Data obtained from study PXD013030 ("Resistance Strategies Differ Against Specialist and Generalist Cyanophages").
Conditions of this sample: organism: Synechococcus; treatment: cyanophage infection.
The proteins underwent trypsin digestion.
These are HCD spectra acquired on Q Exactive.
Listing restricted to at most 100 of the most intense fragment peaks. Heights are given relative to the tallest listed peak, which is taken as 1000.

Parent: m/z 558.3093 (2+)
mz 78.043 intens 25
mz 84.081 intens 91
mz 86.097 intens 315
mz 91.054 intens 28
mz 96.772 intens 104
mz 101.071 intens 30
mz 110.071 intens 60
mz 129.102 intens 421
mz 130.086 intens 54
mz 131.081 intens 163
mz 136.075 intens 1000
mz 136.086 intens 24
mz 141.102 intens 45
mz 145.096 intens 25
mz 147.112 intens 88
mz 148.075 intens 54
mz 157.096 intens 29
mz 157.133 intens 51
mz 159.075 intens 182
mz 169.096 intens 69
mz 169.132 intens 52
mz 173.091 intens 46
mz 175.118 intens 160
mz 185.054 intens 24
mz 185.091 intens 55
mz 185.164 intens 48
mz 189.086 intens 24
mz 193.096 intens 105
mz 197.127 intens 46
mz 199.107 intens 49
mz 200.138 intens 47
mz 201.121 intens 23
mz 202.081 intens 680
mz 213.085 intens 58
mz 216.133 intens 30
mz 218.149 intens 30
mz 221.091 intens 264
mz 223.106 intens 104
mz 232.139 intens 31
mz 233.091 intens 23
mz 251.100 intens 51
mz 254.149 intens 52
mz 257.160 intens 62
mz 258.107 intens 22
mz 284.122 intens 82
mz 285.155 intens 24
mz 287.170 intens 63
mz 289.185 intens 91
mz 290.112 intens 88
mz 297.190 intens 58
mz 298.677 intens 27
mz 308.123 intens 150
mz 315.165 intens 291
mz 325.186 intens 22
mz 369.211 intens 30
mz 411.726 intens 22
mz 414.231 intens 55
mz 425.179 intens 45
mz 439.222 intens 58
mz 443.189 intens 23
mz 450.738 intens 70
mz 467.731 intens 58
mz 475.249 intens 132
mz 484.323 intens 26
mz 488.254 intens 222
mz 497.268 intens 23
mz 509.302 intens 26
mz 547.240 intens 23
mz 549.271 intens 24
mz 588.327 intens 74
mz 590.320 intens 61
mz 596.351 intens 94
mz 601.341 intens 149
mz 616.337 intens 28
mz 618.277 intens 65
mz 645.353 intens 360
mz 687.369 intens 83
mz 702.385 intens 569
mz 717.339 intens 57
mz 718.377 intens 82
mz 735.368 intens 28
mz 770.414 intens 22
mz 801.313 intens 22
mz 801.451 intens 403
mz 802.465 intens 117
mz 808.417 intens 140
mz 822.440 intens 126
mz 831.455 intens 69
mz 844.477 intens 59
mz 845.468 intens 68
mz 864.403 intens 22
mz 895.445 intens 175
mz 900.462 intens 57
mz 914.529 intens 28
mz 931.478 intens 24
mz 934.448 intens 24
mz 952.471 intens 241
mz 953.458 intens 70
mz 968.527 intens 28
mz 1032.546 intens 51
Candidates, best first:
- SNIVTLGQQR 50%
- SNLVTLGQQR 50%
Peak assignments for the leading candidate:
86.10: imm. L/I
101.07: imm. Q
175.12: y1
185.05: b2-NH3
202.08: b2
287.17: a3
315.17: b3
414.23: b4
488.25: y4
497.27: b5-H2O
601.34: y5
702.39: y6
801.45: y7
914.53: y8